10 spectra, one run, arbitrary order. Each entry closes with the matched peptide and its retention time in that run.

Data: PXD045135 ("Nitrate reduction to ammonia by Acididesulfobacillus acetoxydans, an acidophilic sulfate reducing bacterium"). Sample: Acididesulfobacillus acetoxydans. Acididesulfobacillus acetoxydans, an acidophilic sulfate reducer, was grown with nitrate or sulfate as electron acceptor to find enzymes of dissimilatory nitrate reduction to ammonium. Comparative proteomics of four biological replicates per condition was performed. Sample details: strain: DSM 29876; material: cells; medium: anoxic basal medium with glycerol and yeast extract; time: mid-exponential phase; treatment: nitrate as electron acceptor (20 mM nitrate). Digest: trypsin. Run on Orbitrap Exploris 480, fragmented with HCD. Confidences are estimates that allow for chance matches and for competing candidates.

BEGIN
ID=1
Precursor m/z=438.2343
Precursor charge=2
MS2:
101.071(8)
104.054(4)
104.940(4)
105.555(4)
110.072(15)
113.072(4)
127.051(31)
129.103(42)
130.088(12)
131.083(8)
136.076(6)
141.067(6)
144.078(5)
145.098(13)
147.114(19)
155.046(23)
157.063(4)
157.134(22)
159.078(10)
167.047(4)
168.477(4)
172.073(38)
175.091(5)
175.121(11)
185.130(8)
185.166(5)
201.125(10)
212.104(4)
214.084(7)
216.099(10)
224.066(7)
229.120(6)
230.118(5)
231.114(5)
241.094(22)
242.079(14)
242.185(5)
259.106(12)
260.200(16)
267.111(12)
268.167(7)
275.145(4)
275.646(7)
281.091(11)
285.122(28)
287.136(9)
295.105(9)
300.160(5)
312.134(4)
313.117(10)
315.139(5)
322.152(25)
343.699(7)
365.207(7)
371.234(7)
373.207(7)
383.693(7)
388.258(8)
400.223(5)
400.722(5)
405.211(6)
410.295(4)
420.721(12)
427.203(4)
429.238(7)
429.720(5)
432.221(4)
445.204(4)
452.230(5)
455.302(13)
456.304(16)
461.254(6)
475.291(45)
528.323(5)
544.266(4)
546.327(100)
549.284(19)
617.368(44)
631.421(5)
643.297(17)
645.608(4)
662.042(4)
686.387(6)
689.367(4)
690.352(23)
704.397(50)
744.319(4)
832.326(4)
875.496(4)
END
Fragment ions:
- y5, 546.327
- y7, 704.397
- y4, 475.291
- y6, 617.368
- y1-H2O, 129.103
- b2, 172.073
- b2-NH3, 155.046
- b3-H2O, 241.094
- y1, 147.114
- y2, 260.200
- b3-NH3, 242.079
- y1-NH3, 130.088
- b3, 259.106
- b4-NH3, 313.117
- int. SA, 159.078
- int. SQ, 216.099
- int. ASQ, 287.136
- int. SA-CO, 131.083
- Imm-Q, 101.071
- y3, 388.258
- y3-NH3, 371.234
- y7-H2O++, 343.699
- int. SA-H2O, 141.067
- y7-H2O, 686.387
- y8-H2O++, 400.722
- int. ASQL, 400.223
- precursor-NH3++, 429.720
- y5-H2O, 528.323
- a2, 144.078
- b4-H2O, 312.134
Possible peptides:
* GNSAASQLK, probability 0.99
Eluted at 5.9 min

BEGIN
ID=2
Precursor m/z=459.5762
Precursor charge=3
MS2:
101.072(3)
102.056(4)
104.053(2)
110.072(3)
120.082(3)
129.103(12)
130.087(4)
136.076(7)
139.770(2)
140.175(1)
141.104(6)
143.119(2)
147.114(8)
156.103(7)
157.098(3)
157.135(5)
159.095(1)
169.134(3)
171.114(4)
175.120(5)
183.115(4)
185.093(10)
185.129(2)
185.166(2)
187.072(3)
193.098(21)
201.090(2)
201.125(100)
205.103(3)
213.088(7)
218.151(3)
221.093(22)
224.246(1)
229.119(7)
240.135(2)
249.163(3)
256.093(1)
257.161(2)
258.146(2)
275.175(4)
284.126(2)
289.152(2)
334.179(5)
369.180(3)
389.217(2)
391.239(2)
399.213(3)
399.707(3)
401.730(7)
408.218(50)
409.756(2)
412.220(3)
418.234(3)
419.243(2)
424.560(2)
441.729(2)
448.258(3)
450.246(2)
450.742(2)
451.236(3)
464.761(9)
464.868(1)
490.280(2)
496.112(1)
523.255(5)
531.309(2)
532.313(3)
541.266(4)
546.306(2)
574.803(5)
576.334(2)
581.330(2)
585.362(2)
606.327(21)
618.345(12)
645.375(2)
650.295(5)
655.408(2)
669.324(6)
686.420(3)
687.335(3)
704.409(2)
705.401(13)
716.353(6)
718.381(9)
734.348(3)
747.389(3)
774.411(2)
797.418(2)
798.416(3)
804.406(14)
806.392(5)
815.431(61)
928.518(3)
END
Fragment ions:
- a2, 201.125
- y7, 815.431
- y7++, 408.218
- int. GY, 221.093
- int. GY-CO, 193.098
- y1-H2O, 129.103
- y8++, 464.761
- y6, 718.381
- y1, 147.114
- Imm-Y, 136.076
- b2, 229.119
- int. PGEKEQ, 669.324
- y10++, 574.803
- int. IGY, 334.179
- y1-NH3, 130.087
- int. PGEKE, 541.266
- Imm-E, 102.056
- y2, 275.175
- y8, 928.518
- y7-H2O++, 399.213
- int. PGEK, 412.220
- y7-NH3++, 399.707
- y4, 532.313
- int. GE, 187.072
- Imm-Q, 101.072
- y2-H2O, 257.161
- a3, 258.146
- y7-H2O, 797.418
- int. PGE, 284.126
Possible peptides:
* DIGYLPGEKEQK, probability 0.99
Likely co-fragmented peptide: IGEGAAMIR (2+, m/z 459.25): b2 171.114, y1 175.120, y3 419.243, y4 490.280, y6 618.345, y7 747.389, y8 804.406
Eluted at 15.2 min

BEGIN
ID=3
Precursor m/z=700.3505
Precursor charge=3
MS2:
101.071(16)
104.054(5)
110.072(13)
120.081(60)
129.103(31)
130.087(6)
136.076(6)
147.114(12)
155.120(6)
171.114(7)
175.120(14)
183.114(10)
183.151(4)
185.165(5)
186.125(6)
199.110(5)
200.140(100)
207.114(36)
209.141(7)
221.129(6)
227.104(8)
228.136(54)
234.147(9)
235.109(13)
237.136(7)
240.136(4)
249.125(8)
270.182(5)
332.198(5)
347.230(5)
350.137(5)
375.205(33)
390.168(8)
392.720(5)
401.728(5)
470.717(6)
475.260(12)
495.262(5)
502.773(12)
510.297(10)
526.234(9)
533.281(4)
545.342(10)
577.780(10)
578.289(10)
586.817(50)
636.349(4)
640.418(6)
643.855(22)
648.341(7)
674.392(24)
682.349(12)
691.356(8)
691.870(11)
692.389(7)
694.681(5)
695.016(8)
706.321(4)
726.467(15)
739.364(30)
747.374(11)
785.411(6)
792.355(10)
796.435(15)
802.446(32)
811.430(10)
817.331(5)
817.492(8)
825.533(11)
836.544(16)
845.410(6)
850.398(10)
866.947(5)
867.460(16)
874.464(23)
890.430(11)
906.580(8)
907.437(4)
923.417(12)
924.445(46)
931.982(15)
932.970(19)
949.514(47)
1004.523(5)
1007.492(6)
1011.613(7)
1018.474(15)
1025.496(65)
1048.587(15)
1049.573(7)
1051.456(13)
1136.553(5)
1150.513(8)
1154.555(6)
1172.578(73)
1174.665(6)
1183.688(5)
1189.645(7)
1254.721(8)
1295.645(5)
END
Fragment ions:
- y3-NH3++, 200.140
- Imm-F, 120.081
- y7, 949.514
- y15-NH3++, 924.445
- a2, 207.114
- int. QVF, 375.205
- y6, 802.446
- y5, 674.392
- y15++, 932.970
- Imm-Q, 101.071
- y8, 1048.587
- y1, 175.120
- b9, 1051.456
- b2, 235.109
- y7++, 475.260
- y12++, 747.374
- b7, 792.355
- y4, 545.342
- y13++, 811.430
- b9++, 526.234
- b10, 1150.513
- precursor-NH3+++ isotope, 695.016
- y6-NH3, 785.411
- b3, 350.137
- y6++, 401.728
- y6-H2O++, 392.720
- y14-NH3++, 866.947
- Imm-M, 104.054
- precursor-NH3+++, 694.681
Possible peptides:
* SFDQKGEMQVFQEELKR, probability 0.99
Likely co-fragmented peptide: LPIRDVLVYGGAK (2+, m/z 700.92): y1 147.114, y5 495.262, b8 906.580, b11 1183.688, b12 1254.721
Eluted at 25.8 min

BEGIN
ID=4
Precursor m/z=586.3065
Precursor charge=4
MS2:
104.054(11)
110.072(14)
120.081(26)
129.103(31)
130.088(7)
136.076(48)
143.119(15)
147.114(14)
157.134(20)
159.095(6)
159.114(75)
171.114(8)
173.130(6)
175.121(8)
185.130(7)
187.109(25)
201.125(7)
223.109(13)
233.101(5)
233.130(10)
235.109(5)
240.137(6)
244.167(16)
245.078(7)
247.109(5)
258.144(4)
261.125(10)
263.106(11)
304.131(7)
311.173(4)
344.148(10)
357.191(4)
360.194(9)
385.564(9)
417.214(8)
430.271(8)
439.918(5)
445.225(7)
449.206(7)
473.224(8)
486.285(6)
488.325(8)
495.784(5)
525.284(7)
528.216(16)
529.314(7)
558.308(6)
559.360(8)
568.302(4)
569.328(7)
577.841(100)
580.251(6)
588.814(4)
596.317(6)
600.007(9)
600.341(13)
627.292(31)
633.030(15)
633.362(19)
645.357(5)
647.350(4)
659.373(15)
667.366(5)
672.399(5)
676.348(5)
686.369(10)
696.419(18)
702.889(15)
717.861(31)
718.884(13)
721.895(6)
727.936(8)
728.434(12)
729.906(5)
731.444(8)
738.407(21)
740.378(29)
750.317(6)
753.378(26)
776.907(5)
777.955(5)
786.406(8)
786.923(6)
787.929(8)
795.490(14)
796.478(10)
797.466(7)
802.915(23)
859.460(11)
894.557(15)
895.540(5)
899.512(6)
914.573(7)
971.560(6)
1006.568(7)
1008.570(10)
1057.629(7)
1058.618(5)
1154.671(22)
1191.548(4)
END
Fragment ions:
- y10++, 577.841
- a2, 159.114
- Imm-Y, 136.076
- y1-H2O, 129.103
- Imm-F, 120.081
- b2, 187.109
- y10, 1154.671
- y13++, 738.407
- y6, 696.419
- y8, 894.557
- int. VA-CO, 143.119
- y11++, 659.373
- y12++, 702.889
- y7, 795.490
- y1, 147.114
- Imm-H, 110.072
- Imm-M, 104.054
- int. FD, 263.106
- int. YP, 261.125
- int. YP-CO, 233.130
- int. PYV, 360.194
- y10+++, 385.564
- y5, 559.360
- y4, 488.325
- int. VA, 171.114
- b4, 449.206
- y9++, 529.314
- y9, 1057.629
- y10-NH3++, 569.328
- y1-NH3, 130.088
- int. TV, 201.125
- int. TV-CO, 173.130
- b5, 580.251
- b7-H2O, 750.317
- int. VAS-H2O, 240.137
- int. FD-CO, 235.109
- y11+++, 439.918
- int. VAS, 258.144
Possible peptides:
* SVFDMSTVASYPYVVHAVNKK, probability 0.99
Eluted at 29.2 min

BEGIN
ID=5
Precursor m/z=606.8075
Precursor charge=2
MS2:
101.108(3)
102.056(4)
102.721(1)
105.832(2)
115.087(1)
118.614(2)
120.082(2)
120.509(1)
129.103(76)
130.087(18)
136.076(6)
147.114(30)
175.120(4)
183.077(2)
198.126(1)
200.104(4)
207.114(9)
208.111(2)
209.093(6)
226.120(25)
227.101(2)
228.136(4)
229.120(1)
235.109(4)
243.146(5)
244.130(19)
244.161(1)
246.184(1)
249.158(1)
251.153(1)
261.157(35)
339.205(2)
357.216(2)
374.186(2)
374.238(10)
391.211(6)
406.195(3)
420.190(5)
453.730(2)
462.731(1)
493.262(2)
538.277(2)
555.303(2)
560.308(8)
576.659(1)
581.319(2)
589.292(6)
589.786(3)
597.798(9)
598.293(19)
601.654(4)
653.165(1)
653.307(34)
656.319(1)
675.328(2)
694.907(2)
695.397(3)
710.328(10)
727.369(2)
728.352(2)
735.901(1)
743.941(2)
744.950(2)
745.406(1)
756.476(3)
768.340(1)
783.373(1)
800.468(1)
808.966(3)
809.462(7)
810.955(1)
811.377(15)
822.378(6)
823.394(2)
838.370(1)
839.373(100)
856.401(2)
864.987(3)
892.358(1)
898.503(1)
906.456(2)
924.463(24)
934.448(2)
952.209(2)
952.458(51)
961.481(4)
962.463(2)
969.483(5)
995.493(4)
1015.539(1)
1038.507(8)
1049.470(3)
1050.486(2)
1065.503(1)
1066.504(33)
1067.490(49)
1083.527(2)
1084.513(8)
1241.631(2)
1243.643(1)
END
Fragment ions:
- b7, 839.373
- y1-H2O, 129.103
- b8, 952.458
- y2, 261.157
- b5, 653.307
- b9, 1066.504
- y1, 147.114
- a8, 924.463
- y2-NH3, 244.130
- precursor-NH3++, 598.293
- y1-NH3, 130.087
- a7, 811.377
- b6, 710.328
- y3, 374.238
- precursor-H2O++, 597.798
- a2, 207.114
- y5, 560.308
- a9, 1038.507
- b3, 391.211
- Imm-Y, 136.076
- b7++, 420.190
- y2-H2O, 243.146
- Imm-E, 102.056
- y8-NH3, 961.481
- int. LN, 228.136
- b2, 235.109
- b9-NH3, 1049.470
- Imm-K, 101.108
- Imm-F, 120.082
- b8-H2O, 934.448
- y3-NH3, 357.216
- y6, 675.328
- b4, 538.277
- b3-NH3, 374.186
Possible peptides:
* AYRFDGELNK, probability 0.99
Eluted at 15.0 min

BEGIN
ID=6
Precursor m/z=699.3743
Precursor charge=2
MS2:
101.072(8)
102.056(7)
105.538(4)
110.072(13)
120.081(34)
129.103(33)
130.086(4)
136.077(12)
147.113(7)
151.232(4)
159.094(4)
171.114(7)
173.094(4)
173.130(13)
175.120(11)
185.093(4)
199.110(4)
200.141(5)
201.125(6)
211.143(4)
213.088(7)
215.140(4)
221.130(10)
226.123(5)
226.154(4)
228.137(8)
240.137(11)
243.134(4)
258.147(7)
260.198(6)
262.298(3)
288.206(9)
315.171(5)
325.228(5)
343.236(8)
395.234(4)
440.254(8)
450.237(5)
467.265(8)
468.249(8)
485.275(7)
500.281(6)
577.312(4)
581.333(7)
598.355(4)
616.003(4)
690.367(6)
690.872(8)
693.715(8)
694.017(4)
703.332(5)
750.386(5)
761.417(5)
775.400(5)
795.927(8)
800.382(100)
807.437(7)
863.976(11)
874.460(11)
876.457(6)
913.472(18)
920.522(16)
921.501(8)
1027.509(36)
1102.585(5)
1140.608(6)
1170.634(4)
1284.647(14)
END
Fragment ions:
- y6, 800.382
- y8, 1027.509
- Imm-F, 120.081
- y11, 1284.647
- int. SI-CO, 173.130
- Imm-Y, 136.077
- b3-H2O, 240.137
- y1, 175.120
- b5-NH3, 468.249
- precursor-H2O++ isotope, 690.872
- int. IN, 228.137
- b5-H2O, 467.265
- b3, 258.147
- b2, 171.114
- b6-NH3, 581.333
- b5, 485.275
- precursor-H2O++, 690.367
- int. SI, 201.125
- int. IN-CO, 200.141
- y5, 703.332
- int. SIN, 315.171
- b6, 598.355
Possible peptides:
* IGSINLPMSFYR, probability 0.99
Eluted at 33.7 min

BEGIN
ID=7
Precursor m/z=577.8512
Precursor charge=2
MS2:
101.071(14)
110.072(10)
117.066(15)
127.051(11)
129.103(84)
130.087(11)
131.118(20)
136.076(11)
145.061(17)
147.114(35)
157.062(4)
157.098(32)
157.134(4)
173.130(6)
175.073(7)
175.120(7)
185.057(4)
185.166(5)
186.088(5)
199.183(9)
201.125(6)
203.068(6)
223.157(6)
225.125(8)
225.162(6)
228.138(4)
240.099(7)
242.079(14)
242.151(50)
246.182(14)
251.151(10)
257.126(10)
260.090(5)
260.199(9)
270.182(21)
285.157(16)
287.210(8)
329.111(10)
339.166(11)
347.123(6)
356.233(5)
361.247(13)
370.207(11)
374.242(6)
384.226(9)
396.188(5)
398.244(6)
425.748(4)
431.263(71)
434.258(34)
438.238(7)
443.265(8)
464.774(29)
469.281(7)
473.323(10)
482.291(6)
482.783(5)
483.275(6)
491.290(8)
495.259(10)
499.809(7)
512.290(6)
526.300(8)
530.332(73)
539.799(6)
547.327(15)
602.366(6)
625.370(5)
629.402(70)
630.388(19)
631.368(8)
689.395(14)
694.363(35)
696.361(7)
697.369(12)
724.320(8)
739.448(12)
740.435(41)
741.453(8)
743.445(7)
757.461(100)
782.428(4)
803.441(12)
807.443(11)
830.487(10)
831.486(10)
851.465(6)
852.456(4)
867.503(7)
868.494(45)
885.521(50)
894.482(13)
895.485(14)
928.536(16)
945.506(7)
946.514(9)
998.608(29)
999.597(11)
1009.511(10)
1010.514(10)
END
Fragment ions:
- y7, 757.461
- a2, 129.103
- y5, 530.332
- y4, 431.263
- y6, 629.402
- y8, 885.521
- int. LQ, 242.151
- y8-NH3, 868.494
- y7-NH3, 740.435
- y1, 147.114
- b2, 157.098
- y9, 998.608
- b3, 270.182
- int. VGQ, 285.157
- y2, 246.182
- Imm-Q, 101.071
- y1-NH3, 130.087
- int. LQQ, 370.207
- int. QQ, 257.126
- int. QVVG, 384.226
- b5, 526.300
- y8++, 443.265
- y9-NH3++, 491.290
- y9++, 499.809
- int. VLQQ, 469.281
- b4, 398.244
- y3, 374.242
- int. GQ, 186.088
- y3-H2O, 356.233
- b6, 625.370
- int. QV, 228.138
Possible peptides:
* GVLQQVVGQVK, probability 0.99
Likely co-fragmented peptide: GSDSIM(ox)WTLK (2+, m/z 577.28): b2 145.061, b3 260.090, y2 260.199, b4 347.123, y3 361.247, y4 547.327, y5 694.363, y6 807.443, y7 894.482, y8 1009.511
Eluted at 25.4 min

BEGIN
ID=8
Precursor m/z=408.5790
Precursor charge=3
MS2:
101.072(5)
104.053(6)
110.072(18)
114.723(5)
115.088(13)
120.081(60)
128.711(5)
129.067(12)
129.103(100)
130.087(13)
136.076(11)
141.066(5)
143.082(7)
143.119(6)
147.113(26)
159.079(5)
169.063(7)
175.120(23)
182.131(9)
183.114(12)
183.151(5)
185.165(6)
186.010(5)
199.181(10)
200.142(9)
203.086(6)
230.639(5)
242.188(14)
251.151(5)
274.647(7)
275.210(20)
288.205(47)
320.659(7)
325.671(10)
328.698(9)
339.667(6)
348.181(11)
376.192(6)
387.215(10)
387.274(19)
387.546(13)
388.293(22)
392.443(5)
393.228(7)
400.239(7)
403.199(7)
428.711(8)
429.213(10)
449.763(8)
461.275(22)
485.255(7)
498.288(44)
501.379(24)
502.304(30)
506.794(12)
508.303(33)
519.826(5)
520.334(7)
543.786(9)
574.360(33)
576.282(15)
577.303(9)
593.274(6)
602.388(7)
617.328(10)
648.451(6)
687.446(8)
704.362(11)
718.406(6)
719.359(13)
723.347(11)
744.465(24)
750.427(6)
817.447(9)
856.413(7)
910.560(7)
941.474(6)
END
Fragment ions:
- y1-H2O, 129.103
- Imm-F, 120.081
- y1, 147.113
- y4, 501.379
- y3, 388.293
- y2, 275.210
- b5, 576.282
- y1-NH3, 130.087
- b6, 723.347
- b4, 429.213
- b2-NH3, 169.063
- y5, 648.451
- y8++, 519.826
Possible peptides:
* ANKDFFILKK, probability 0.99
Eluted at 17.4 min

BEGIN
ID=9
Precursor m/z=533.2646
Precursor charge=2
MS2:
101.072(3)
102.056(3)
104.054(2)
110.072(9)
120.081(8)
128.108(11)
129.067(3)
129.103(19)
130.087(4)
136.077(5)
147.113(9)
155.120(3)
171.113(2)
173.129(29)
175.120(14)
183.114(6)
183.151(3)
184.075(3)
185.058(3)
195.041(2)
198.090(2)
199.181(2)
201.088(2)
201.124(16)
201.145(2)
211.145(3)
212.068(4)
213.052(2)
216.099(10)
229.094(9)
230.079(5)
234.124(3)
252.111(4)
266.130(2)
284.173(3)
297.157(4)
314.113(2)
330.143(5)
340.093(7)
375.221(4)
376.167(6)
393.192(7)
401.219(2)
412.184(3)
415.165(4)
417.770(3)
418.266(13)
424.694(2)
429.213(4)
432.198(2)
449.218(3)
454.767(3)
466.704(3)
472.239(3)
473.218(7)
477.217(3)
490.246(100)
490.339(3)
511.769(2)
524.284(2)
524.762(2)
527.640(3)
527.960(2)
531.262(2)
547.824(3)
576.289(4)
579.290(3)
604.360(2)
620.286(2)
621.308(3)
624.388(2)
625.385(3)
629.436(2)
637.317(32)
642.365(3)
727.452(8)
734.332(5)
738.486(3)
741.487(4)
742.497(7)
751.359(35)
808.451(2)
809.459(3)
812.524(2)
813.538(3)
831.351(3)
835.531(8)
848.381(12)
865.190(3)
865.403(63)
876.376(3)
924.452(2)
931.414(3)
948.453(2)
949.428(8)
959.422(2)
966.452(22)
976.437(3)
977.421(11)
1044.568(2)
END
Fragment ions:
- y4, 490.246
- y7, 865.403
- y6, 751.359
- y5, 637.317
- a2, 173.129
- y8, 966.452
- b2, 201.124
- y1, 175.120
- y7-NH3, 848.381
- int. TN, 216.099
- int. NN, 229.094
- y8-NH3, 949.428
- Imm-F, 120.081
- y4-NH3, 473.218
- y3, 393.192
- b2-H2O, 183.114
- y3-NH3, 376.167
- y6-NH3, 734.332
- int. TNN, 330.143
- b3-H2O, 297.157
- b4, 429.213
- b4-NH3, 412.184
- y4-H2O, 472.239
- y5-NH3, 620.286
- Imm-M, 104.054
- int. TN-H2O, 198.090
- a4, 401.219
- y7-NH3++, 424.694
Possible peptides:
* VTNNFPSMR, probability 0.99
Eluted at 15.8 min

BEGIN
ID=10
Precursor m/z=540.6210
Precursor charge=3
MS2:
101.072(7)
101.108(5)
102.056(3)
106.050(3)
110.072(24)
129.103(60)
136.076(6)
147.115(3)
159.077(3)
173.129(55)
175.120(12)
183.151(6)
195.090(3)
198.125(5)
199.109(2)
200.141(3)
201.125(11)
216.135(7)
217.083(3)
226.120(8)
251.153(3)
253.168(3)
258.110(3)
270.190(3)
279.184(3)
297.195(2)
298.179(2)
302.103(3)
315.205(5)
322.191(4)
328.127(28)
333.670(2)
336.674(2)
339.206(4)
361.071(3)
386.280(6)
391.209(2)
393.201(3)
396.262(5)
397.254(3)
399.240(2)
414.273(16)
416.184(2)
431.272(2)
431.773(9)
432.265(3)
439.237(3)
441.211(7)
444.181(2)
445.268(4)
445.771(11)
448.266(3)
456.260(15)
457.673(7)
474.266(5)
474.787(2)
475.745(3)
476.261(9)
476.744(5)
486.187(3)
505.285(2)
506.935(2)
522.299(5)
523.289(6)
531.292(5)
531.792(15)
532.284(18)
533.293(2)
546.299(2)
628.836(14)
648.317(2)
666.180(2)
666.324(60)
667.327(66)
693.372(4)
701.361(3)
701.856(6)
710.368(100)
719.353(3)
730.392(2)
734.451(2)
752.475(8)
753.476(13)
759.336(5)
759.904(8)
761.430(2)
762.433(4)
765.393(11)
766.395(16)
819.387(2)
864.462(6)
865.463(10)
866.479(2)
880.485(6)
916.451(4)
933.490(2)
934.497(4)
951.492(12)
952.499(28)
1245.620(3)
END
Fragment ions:
- y11++, 710.368
- a2, 173.129
- y10++, 628.836
- y1, 175.120
- b2, 201.125
- y12++, 759.904
- y11-NH3++, 701.856
- Imm-Y, 136.076
- Imm-K, 101.108
- y7, 916.451
- Imm-E, 102.056
- y11-H2O++, 701.361
- y12+++, 506.935
- y6, 819.387
- y5-H2O++, 336.674
- int. YAR, 391.209
Possible peptides:
* TVYARLPEEEKER, probability 0.99
Likely co-fragmented peptide: KSVVPQLHGD (2+, m/z 540.30): b2 216.135, b3 315.205, y3 328.127, b4 414.273, y4 441.211, y6 666.324, b7 752.475, y7 765.393, y8 864.462, y9 951.492
Eluted at 11.2 min